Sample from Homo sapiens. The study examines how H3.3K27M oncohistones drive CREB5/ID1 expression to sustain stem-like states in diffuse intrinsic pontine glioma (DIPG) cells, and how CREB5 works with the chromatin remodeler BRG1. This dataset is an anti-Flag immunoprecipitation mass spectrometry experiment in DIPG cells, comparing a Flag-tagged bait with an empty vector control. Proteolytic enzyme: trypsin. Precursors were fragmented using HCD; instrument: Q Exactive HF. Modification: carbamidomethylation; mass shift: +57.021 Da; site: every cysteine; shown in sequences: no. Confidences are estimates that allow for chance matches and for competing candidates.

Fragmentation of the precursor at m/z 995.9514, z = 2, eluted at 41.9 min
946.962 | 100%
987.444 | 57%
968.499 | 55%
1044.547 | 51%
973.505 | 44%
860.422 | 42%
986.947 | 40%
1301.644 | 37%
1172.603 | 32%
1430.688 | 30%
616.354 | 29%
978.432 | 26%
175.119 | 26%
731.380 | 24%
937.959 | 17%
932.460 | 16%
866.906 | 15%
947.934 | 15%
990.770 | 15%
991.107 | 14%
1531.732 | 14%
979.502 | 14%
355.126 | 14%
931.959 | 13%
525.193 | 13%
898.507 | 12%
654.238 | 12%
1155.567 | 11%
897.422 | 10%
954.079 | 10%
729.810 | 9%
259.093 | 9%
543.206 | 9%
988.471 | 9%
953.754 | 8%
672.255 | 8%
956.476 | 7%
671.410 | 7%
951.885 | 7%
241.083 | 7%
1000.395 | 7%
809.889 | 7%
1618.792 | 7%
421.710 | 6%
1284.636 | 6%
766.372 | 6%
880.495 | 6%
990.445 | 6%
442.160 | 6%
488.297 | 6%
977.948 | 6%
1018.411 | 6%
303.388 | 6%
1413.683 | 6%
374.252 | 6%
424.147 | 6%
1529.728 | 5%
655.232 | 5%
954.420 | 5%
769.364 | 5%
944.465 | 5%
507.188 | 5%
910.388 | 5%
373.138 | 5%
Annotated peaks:
y1: 175.119
y3: 374.252
y4: 488.297
y5: 616.354
y6: 731.380
y7: 860.422
y8: 973.505
y9: 1044.547
y10: 1172.603
y11: 1301.644
y12: 1430.688
y13: 1531.732
y13²⁺: 766.372
y14²⁺: 809.889
y15²⁺: 866.906
b2: 259.093
b3: 373.138
y8-NH3: 956.476
b2-H2O: 241.083
b3-H2O: 355.126
b4-H2O: 442.160
b5-H2O: 543.206
b6-H2O: 672.255
b9-H2O: 1000.395
parent-H2O²⁺: 986.947
parent-NH3²⁺: 987.444
Assignment: EENSTEEQALEDQNAKR (near certain)
Mods: none
Monoisotopic mass: 1989.8876 Da
Precursor error: +0.3 ppm
Intensity explained: 52%
Bond coverage: 14 of 16
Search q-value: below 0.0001
Precursor neutral mass: 1989.888 Da